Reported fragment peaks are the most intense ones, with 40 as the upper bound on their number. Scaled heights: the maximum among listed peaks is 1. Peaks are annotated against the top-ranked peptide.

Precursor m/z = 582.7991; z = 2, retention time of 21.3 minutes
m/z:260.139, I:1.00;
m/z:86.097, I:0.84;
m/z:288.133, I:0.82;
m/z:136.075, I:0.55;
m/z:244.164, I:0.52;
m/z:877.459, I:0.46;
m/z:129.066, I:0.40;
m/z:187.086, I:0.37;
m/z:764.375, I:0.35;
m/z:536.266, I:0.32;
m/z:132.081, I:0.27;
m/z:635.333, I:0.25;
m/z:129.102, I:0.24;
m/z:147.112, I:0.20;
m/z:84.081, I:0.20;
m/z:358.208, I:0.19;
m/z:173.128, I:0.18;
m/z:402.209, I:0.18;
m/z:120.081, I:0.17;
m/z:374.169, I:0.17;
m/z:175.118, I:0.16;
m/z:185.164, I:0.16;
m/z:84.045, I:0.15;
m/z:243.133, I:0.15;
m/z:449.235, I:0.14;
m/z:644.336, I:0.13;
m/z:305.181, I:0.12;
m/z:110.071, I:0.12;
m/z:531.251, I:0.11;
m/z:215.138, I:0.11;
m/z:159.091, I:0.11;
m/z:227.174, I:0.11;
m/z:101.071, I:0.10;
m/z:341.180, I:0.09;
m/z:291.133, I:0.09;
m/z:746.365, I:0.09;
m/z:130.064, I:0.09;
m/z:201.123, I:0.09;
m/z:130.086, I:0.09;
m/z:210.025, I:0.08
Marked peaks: y1 +K at 147.112, y3 +SA at 305.181, y5 +GS at 449.235, y6 +S at 536.266, y7 +V at 635.333, y8 +E at 764.375, y9 +I at 877.459, b2 +TW at 288.133, y1-H2O at 129.102, y1-NH3 at 130.086, y2-NH3 at 201.123, y8-H2O at 746.365, a2 at 260.139, internal IE-CO at 215.138, internal IE at 243.133, imm. E-H2O at 84.045, imm. K-NH3 at 84.081, imm. L/I at 86.097, imm. W at 159.091
Best match: TWIEVSGSSAK (high)
Mods: none; Molecular formula: C51H81N13O18; Monoisotopic mass: 1163.5823 Da; Intensity explained: 57%; Order not shown by the fragments: T1-W2, G7-S8, S9-A10

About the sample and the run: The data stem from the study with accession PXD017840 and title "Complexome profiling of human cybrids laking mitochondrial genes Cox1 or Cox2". The sample was sourced from Homo sapiens. Sample details: run type: fraction series; strain: 143B osteosarcoma-derived cybrid; genotype: lacking mitochondrial MT-CO2 (Cox2); extract: blue-native gel slice, in-gel tryptic digest; fraction: 31. The protease here was trypsin. Peptides were fragmented with HCD and the spectra were recorded on Q Exactive.